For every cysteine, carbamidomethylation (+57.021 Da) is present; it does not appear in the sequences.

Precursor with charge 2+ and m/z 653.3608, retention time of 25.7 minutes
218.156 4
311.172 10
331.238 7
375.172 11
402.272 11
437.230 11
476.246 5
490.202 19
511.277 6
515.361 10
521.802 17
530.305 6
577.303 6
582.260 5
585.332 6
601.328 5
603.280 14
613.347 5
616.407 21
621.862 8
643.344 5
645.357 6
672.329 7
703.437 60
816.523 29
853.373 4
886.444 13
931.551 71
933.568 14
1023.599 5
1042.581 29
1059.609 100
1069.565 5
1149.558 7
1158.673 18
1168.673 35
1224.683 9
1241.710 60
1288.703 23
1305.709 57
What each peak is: {"311.17": "b3-CH4SO", "331.24": "y3", "375.17": "b3", "402.27": "y4", "490.20": "b4", "515.36": "y5", "521.80": "y10-NH3²⁺", "530.31": "y10²⁺", "603.28": "b5", "616.41": "y6", "703.44": "y7", "816.52": "y8", "886.44": "b8-H2O", "931.55": "y9", "1042.58": "y10-NH3", "1059.61": "y10", "1158.67": "y11", "1305.71": "p"}
ID: M[Oxidation]VQDLSTIAIAK, 0.99
Modifications: oxidation on M1
Chemical formula: C56H100N14O19S
Monoisotopic mass: 1304.7010 Da

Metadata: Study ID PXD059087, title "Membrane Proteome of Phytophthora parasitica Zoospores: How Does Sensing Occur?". The sample originates from Phytophthora nicotianae. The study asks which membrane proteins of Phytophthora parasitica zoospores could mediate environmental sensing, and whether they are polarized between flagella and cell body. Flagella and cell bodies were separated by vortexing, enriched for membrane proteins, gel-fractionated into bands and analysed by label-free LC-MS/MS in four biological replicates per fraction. The proteins were cleaved with trypsin. Instrument: timsTOF Pro.